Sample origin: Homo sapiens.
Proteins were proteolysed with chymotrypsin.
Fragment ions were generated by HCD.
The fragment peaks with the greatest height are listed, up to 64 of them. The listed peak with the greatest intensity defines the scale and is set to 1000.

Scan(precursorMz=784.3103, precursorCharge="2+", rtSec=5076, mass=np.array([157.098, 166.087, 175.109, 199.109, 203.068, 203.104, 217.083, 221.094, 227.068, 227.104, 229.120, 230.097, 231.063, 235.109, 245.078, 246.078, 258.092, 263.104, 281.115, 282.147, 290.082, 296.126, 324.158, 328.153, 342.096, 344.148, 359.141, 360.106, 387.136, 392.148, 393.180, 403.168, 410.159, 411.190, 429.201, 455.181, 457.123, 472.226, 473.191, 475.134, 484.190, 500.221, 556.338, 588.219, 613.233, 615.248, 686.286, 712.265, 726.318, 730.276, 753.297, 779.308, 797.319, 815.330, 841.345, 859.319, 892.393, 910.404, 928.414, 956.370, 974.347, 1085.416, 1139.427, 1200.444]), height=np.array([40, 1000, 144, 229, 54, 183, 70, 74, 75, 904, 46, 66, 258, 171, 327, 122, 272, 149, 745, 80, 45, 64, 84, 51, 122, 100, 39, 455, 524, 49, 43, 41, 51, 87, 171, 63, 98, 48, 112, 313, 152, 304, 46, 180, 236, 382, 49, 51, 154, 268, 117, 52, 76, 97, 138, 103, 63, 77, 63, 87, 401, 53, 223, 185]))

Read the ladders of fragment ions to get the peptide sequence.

The precursor has m/z 784.3103 and charge 2+, which gives a neutral mass of 1566.606 Da.

y ladder from the C-terminus, baseline water + proton = 19.018:
y1 166.087: +147.069 = F
y2 281.115: +115.028 = D
y3 410.159: +129.044 = E
y ion 753.297: +343.138 = an unread stretch
y ion 1139.427: +386.130 = an unread stretch
Final y -> MH+: 428.19 = an unread stretch

b ions in order from the N-terminus, measured from a proton (1.007):
b2 203.104: +202.097 = tentatively A + M, or T + T, order unknown
b4 429.201: +226.097 = tentatively E + P, order unknown
b6 686.286: +257.085 = tentatively C(+57.02) + P, or E + Q, order unknown
b7 815.330: +129.044 = E
b8 928.414: +113.084 = L/I

From b 928.414, y 410.159 and the neutral mass: 230.05 = perhaps D + D

So far the sequence reads <gap 202.097><gap 226.097><gap 257.085>EL<gap 230.05>EDF, with masses in place of the unread parts. Each L may be isoleucine.

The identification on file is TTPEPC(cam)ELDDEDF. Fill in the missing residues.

Gap 202.097 -> TT (202.095)
Gap 226.097 -> PE (226.095)
Gap 257.085 -> PC(cam) (257.083)
Gap 230.05 -> DD (230.054)
Total: 1566.603 Da calculated, 1566.606 Da from the precursor.

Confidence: 99%
Ions assigned:
  166.087 y(1)
  281.115 y(2)
  410.159 y(3)
  753.297 y(6)
  1139.427 y(9)
  203.104 b(2)
  429.201 b(4)
  686.286 b(6)
  815.330 b(7)
  928.414 b(8)
  263.104 y(2)-H2O
  392.148 y(3)-H2O
  282.147 b(3)-H2O
  411.190 b(4)-H2O
  797.319 b(7)-H2O
  910.404 b(8)-H2O
  175.109 a(2)
  324.158 internal-PEP
  328.153 internal-TPE
  342.096 internal-DDE-H2O
  344.148 internal-LDD
  360.106 internal-DDE
  387.136 internal-EPC(cam)
  403.168 internal-C(cam)EL
  473.191 internal-ELDD
  475.134 internal-DDED
  484.190 internal-PEPC(cam)
  500.221 internal-PC(cam)EL
  613.233 internal-PEPC(cam)E
  615.248 internal-PC(cam)ELD
  726.318 internal-PEPC(cam)EL
  730.276 internal-PC(cam)ELDD